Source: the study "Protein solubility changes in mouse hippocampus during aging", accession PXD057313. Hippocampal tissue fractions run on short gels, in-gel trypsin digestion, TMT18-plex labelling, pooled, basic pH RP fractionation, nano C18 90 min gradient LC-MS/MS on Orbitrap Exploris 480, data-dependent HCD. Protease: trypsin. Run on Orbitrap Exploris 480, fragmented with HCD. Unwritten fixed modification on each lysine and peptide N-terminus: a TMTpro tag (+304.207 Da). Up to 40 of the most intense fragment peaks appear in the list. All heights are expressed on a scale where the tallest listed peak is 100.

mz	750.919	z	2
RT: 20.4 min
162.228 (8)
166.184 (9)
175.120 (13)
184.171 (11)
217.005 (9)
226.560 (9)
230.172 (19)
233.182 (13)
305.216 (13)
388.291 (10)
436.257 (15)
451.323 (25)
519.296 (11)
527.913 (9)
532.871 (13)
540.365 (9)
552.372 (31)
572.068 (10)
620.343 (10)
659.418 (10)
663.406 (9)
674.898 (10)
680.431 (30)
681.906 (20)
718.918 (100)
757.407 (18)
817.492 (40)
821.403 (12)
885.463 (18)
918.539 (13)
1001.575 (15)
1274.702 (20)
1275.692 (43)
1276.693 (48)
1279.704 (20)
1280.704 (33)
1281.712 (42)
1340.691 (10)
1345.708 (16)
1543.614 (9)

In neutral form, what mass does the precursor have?
The value is 1499.823 Da, the product of (m/z − 1.00728) and 2.

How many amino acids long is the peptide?
The peptide has 7 residues.

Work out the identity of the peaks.
451.323  y1
552.372  y2
680.431  y3
817.492  y4
918.539  y5
436.257  b1
821.403  b4
663.406  y3-NH3
1001.575  y6-CH4SO
519.296  b2-CH4SO
620.343  b3-CH4SO
757.407  b4-CH4SO
885.463  b5-CH4SO
718.918  parent-CH4SO++
305.216  intact tag

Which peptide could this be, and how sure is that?
MM[+15.9949]THQTK, strong, 95%

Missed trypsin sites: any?
No, none.

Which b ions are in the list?
b1 and b4.

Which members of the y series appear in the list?
y1, y2, y3, y4 and y5.

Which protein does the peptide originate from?
NADH-ubiquinone oxidoreductase chain 2 (mt-Nd2, P03893), residues 313 to 319 (not unique: other genes encoding it, 1).